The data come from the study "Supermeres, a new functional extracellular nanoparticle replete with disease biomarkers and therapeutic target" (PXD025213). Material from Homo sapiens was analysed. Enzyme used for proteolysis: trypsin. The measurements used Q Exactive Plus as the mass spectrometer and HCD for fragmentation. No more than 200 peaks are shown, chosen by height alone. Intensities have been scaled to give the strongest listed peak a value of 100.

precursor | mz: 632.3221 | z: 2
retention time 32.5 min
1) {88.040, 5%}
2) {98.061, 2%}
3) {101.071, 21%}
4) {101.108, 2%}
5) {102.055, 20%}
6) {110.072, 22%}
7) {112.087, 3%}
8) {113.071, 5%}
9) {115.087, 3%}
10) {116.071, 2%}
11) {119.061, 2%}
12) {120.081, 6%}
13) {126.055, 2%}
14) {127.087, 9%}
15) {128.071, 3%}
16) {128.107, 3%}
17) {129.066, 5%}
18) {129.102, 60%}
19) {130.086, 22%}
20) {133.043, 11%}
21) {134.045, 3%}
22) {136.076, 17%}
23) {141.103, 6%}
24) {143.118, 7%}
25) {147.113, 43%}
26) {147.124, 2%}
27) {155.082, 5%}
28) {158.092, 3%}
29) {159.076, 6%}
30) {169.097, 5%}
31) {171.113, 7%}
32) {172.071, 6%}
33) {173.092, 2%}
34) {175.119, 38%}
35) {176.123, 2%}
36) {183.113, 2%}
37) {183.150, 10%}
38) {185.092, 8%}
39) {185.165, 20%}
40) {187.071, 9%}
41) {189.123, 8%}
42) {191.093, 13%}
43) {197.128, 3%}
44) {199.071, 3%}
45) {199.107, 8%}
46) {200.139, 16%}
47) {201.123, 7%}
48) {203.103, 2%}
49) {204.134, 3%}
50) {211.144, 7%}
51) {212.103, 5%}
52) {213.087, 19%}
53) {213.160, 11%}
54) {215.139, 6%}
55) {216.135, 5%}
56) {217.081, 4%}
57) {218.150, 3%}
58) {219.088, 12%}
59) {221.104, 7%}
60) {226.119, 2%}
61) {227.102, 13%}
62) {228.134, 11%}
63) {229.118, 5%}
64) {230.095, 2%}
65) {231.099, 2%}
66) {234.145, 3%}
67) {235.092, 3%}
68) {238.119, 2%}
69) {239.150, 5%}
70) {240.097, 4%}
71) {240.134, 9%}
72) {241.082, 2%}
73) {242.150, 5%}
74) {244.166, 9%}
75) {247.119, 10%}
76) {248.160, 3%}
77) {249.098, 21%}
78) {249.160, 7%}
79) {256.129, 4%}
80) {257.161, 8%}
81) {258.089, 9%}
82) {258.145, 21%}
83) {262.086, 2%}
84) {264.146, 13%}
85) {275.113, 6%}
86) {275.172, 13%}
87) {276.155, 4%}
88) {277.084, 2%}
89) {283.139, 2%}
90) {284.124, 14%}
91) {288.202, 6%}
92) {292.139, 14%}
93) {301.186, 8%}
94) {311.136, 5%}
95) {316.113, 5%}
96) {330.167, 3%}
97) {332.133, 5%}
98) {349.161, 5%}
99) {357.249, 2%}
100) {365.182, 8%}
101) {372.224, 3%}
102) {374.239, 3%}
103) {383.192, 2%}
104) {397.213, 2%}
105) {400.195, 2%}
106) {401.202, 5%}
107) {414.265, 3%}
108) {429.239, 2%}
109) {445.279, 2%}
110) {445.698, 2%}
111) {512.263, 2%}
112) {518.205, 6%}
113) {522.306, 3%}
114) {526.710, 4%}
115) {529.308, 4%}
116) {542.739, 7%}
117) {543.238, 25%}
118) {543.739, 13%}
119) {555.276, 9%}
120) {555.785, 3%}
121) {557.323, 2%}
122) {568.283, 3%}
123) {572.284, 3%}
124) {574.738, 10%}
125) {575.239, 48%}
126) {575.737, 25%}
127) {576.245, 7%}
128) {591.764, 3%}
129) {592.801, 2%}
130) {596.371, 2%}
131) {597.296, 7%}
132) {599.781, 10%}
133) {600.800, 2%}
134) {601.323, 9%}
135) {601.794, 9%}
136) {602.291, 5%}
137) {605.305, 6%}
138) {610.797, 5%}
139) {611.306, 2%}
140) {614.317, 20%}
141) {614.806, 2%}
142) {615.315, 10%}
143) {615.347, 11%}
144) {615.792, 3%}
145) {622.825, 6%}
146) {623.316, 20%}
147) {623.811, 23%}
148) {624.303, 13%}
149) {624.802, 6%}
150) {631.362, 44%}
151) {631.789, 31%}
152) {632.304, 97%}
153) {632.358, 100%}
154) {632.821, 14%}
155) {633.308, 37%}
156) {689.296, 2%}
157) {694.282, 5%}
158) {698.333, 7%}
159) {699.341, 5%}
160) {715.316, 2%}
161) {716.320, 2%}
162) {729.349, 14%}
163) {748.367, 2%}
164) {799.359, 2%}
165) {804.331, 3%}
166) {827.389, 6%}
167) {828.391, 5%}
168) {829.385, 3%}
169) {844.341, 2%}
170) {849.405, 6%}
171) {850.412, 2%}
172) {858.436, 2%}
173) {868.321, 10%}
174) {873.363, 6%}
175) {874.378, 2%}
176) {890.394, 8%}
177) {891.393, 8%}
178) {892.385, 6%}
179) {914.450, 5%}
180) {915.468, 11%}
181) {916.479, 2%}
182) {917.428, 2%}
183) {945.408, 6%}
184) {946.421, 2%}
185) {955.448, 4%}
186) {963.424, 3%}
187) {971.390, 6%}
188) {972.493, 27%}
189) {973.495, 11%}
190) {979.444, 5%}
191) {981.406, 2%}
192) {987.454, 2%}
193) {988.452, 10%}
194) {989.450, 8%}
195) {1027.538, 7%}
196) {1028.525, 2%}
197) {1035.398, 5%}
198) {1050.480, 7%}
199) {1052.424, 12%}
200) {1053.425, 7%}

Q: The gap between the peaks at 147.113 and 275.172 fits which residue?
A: The gap amounts to 128.059; the matching residue is glutamine (Q) at residue mass 128.059.

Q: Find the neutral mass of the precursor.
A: A neutral mass of 1262.630 Da follows from (m/z − 1.00728) × 2.

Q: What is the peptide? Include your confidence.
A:
#1 [+26.0157]-QHGPNVC[+57.0215]AVQK (85%)

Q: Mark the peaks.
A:
147.11	y1
275.17	y2
374.24	y3
445.28	y4
605.31	y5
915.47	y8
972.49	y9
555.28	y10 2+
155.08	b1
292.14	b2
349.16	b3
330.17	b6 2+
890.39	b8
445.70	b8 2+
129.10	y1-H2O
130.09	y1-NH3
257.16	y2-H2O
258.15	y2-NH3
401.20	y7-NH3 2+
275.11	b2-NH3
332.13	b3-NH3
543.24	b5-NH3
873.36	b8-NH3
127.09	a1
264.15	a2
623.32	prec-H2O 2+
623.81	prec-NH3 2+
101.07	imm(Q)
101.11	imm(K)
110.07	imm(H)
133.04	imm(C(cam))
134.05	imm(C(cam)) M+1
891.39	b8 M+1
916.48	y8 M+1
973.50	y9 M+1

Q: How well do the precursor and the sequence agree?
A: Against the calculated m/z of 632.3168, the error is +8.4 ppm.

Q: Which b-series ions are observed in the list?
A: b1, b2, b3, b6 and b8.

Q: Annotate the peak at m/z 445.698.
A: Identity of m/z 445.698: b8 2+ - the first 8 residues (QHGPNVCA), charge 2+.

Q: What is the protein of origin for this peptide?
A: Transforming growth factor-beta-induced protein ig-h3 (TGFBI, Q15582), residues 43 to 53.